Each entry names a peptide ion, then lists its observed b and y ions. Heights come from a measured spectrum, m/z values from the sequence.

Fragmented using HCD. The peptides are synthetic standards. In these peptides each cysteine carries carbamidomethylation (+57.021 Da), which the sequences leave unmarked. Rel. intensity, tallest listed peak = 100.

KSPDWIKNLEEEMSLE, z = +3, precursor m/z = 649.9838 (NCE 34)
[148.060] 100 [y1]
[157.097] 1 [b3 2+]
[216.134] 11 [b2]
[261.145] 28 [y2]
[348.177] 2 [y3]
[428.214] 8 [b4]
[479.217] 1 [y4]
[485.261] 4 [b8 2+]
[541.803] 2 [b9 2+]
[606.325] 5 [b10 2+]
[614.293] 9 [b5]
[670.846] 8 [b11 2+]
[727.377] 17 [b6]
[735.367] 13 [b12 2+]
[760.869] 1 [y12 2+]
[800.887] 4 [b13 2+]
[844.403] 4 [b14 2+]
[855.472] 2 [b7]
[969.515] 1 [b8]
[1082.599] 1 [b9]
[1211.642] 2 [b10]
[1340.684] 1 [b11]

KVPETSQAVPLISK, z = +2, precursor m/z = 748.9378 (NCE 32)
[147.113] 9 [y1]
[228.171] 12 [b2]
[234.145] 40 [y2]
[325.223] 2 [b3]
[347.229] 16 [y3]
[421.224] 2 [b8 2+]
[428.269] 1 [y8 2+]
[454.266] 2 [b4]
[460.313] 3 [y4]
[470.759] 3 [b9 2+]
[519.285] 4 [b10 2+]
[522.308] 1 [y10 2+]
[557.366] 100 [y5]
[575.827] 2 [b11 2+]
[635.356] 86 [y12 2+]
[656.434] 14 [y6]
[684.890] 6 [y13 2+]
[727.471] 18 [y7]
[770.404] 1 [b7]
[841.441] 6 [b8]
[855.530] 7 [y8]
[940.510] 17 [b9]
[942.562] 16 [y9]
[1037.563] 3 [b10]
[1043.609] 30 [y10]
[1150.647] 6 [b11]
[1172.652] 9 [y11]
[1263.731] 3 [b12]
[1269.705] 42 [y12]
[1368.773] 1 [y13]

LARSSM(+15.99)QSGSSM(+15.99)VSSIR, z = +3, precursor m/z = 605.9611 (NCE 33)
[175.119] 18 [y1]
[185.128] 6 [b2]
[258.150] 1 [b5 2+]
[288.203] 7 [y2]
[331.668] 8 [b6 2+]
[341.230] 9 [b3]
[354.689] 12 [y6 2+]
[375.235] 23 [y3]
[395.697] 10 [b7 2+]
[398.205] 14 [y7 2+]
[428.262] 4 [b4]
[439.213] 17 [b8 2+]
[441.721] 2 [y8 2+]
[462.267] 100 [y4]
[467.724] 7 [b9 2+]
[470.232] 2 [y9 2+]
[511.240] 2 [b10 2+]
[515.294] 14 [b5]
[561.336] 84 [y5]
[628.274] 2 [b12 2+]
[662.329] 52 [b6]
[708.371] 26 [y6]
[790.388] 28 [b7]
[795.403] 35 [y7]
[816.377] 2 [y15 2+]
[851.896] 4 [y16 2+]
[877.420] 15 [b8]
[882.435] 22 [y8]
[934.441] 15 [b9]
[939.456] 46 [y9]
[1021.473] 8 [b10]
[1026.488] 22 [y10]
[1108.505] 4 [b11]
[1255.541] 2 [b12]

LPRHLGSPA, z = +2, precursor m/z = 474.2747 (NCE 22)
[187.108] 100 [y2]
[211.144] 1 [b2]
[274.140] 12 [y3]
[309.198] 1 [b5 2+]
[331.161] 5 [y4]
[337.708] 2 [b6 2+]
[367.245] 3 [b3]
[369.206] 1 [y7 2+]
[381.224] 18 [b7 2+]
[417.733] 26 [y8 2+]
[429.751] 9 [b8 2+]
[444.245] 5 [y5]
[504.304] 10 [b4]
[581.304] 3 [y6]
[617.388] 18 [b5]
[674.410] 15 [b6]
[737.405] 4 [y7]
[761.442] 78 [b7]
[834.458] 5 [y8]

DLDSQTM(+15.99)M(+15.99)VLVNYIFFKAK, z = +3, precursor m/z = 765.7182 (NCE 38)
[147.113] 44 [y1]
[218.150] 32 [y2]
[229.118] 100 [b2]
[344.145] 34 [b3]
[346.245] 43 [y3]
[493.313] 42 [y4]
[640.382] 53 [y5]
[753.466] 30 [y6]
[916.529] 28 [y7]
[1030.572] 59 [y8]
[1129.641] 34 [y9]
[1242.724] 26 [y10]
[1341.793] 11 [y11]

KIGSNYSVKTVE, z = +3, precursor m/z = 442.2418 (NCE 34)
[148.060] 100 [y1]
[242.186] 11 [b2]
[247.129] 5 [y2]
[288.174] 2 [y5 2+]
[299.208] 3 [b3]
[331.690] 1 [y6 2+]
[348.177] 5 [y3]
[386.240] 7 [b4]
[476.271] 34 [y4]
[500.283] 43 [b5]
[539.798] 6 [b10 2+]
[575.340] 24 [y5]
[589.332] 2 [b11 2+]
[662.372] 22 [y6]
[663.346] 15 [b6]
[750.378] 4 [b7]
[849.446] 8 [b8]
[977.541] 2 [b9]

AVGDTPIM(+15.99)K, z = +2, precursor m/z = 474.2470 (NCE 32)
[147.113] 6 [y1]
[171.113] 64 [b2]
[228.134] 7 [b3]
[252.646] 1 [y4 2+]
[294.148] 26 [y2]
[303.170] 1 [y5 2+]
[343.161] 3 [b4]
[360.683] 1 [y6 2+]
[407.232] 4 [y3]
[438.728] 3 [y8 2+]
[444.209] 3 [b5]
[504.285] 51 [y4]
[605.333] 42 [y5]
[654.346] 1 [b7]
[720.360] 9 [y6]
[777.381] 100 [y7]
[876.450] 2 [y8]

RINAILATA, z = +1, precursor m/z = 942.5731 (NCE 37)
[384.235] 89 [b3]
[455.272] 100 [b4]
[568.357] 97 [b5]
[752.478] 80 [b7]

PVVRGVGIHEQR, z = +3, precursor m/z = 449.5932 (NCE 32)
[175.119] 26 [y1]
[197.128] 17 [b2]
[285.143] 99 [y4 2+]
[303.178] 51 [y2]
[333.208] 12 [b7 2+]
[341.685] 14 [y5 2+]
[370.196] 5 [y6 2+]
[432.220] 62 [y3]
[458.280] 16 [b9 2+]
[522.801] 12 [b10 2+]
[526.291] 6 [y9 2+]
[569.279] 64 [y4]
[575.826] 82 [y10 2+]
[625.360] 100 [y11 2+]
[665.409] 44 [b7]
[739.385] 8 [y6]
[778.493] 47 [b8]
[895.474] 5 [y8]